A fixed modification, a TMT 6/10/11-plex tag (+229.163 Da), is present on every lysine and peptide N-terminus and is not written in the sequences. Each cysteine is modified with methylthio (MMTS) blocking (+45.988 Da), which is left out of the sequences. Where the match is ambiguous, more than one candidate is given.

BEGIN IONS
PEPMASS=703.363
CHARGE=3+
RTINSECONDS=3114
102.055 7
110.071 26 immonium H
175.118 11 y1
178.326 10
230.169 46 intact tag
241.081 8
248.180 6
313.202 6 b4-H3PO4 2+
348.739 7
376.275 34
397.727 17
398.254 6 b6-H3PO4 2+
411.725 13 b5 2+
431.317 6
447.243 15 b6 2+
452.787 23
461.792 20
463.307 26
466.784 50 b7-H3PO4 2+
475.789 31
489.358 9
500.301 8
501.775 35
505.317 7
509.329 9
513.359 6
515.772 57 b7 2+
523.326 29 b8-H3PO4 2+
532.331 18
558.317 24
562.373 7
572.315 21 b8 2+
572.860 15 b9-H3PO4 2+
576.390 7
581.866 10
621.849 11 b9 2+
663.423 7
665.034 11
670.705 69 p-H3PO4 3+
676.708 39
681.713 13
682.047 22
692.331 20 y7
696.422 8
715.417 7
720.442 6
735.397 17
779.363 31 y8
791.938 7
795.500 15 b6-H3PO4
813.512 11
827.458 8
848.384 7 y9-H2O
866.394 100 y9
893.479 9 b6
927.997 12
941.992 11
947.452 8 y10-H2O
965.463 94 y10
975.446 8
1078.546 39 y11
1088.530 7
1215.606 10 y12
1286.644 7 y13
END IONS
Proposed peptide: VRS[Phospho]AVAHLVSSGGTSSQR [99%]
Intensity explained: 58%; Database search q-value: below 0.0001; Organism: Mus musculus; Residues whose order the peaks leave open: V1-V5, G12-Q17

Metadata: Biological source: Mus musculus. Conditions of this sample: strain: C57BL/6J; material: quadriceps muscle; extract: TiO2 phosphopeptide enrichment (acetyl-lysine flow-through); sex: female; mixed groups: young, aged, aged + Corylin, pooled reference. The enzyme used for digestion was trypsin. Data acquired on Orbitrap Fusion Lumos.